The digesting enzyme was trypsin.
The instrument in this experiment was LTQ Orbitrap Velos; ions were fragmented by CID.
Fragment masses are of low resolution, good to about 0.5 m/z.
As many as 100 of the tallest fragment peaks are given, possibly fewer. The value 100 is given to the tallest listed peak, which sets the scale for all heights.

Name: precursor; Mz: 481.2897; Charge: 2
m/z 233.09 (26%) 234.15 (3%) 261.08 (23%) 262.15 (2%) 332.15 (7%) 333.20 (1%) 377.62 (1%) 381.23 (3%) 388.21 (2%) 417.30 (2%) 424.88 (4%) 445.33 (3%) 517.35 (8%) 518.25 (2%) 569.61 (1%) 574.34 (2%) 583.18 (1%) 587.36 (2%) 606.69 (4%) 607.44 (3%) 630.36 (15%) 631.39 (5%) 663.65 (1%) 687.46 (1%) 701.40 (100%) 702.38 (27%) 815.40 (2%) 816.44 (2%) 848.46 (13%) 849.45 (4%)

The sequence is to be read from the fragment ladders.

The precursor ion at m/z 481.2897 carries charge 2+, so its neutral mass is 960.565 Da.

Reading the y ions from the C-terminus, with water plus a proton (19.018) as the start:
y 388.21: +369.19 = an unassigned stretch
y 517.35: +129.14 = E
y 630.36: +113.01 = L/I
y 701.40: +71.04 = A
y 848.46: +147.06 = F
From the last y ion to the whole peptide (MH+): 113.11 = L/I

b series read N-terminus first; origin at a proton (1.007):
b2 261.08: +260.07 = possibly E + M, or F + L/I, or L/I + M(+15.99), or P + Y
b3 332.15: +71.07 = A
b4 445.33: +113.18 = L/I
b5 574.34: +129.01 = E
b7 815.40: +241.06 = possibly K/Q + L/I
From the last b ion to the whole peptide (MH+, less water): 128.16 = K/Q

Sequence with mass gaps: LFALE[241.06 Da](K/Q). Each L may be isoleucine.

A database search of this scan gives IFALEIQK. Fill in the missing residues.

The gap of 241.06 is IQ, calculated 241.143.
Calculated mass 960.564 Da; observed 960.565 Da.

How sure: 99%
What each peak is: a2+ (233.09) | b2+ (261.08) | b3+ (332.15) | y3+ (388.21) | y7++ (424.88) | b4+ (445.33) | y4+ (517.35) | y4+ 13C (518.25) | b5+ (574.34) | y5+ (630.36) | y5+ 13C (631.39) | y6+ (701.40) | y6+ 13C (702.38) | b7+ (815.40) | y7+ (848.46) | y7+ 13C (849.45)